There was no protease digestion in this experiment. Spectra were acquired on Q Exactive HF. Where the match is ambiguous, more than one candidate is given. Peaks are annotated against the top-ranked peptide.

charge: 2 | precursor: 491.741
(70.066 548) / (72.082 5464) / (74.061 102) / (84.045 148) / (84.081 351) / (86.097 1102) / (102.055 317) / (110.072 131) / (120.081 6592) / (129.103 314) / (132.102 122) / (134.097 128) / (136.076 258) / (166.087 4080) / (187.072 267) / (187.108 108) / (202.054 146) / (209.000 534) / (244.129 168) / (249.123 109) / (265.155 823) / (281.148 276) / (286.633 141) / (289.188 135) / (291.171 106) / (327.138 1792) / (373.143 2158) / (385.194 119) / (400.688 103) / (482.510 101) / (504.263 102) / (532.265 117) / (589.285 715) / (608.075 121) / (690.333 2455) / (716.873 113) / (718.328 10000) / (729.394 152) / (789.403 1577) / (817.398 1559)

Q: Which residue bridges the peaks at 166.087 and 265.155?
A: Peak-to-peak difference 99.068; matches valine (V), residue mass 99.068.

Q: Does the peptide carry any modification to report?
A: The answer is no.

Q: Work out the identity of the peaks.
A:
718.328 → b7
120.081 → imm. F
72.082 → imm. V
166.087 → y1
690.333 → a7
789.403 → a8
817.398 → b8
265.155 → y2
589.285 → b6
102.055 → imm. E
187.072 → int. GE
84.045 → imm. E-H2O
286.633 → b6-NH3^2
385.194 → b4
532.265 → b5
400.688 → b8-NH3^2

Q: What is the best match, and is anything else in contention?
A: GRGNFGEVF (firm)

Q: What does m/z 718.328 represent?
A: m/z: 718.328 | Ion: b7 | Description: the first 7 residues (GRGNFGE), charge 1+

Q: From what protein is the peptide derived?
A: Tyrosine-protein kinase Fes/Fps (FES, P07332), residues 568 to 576.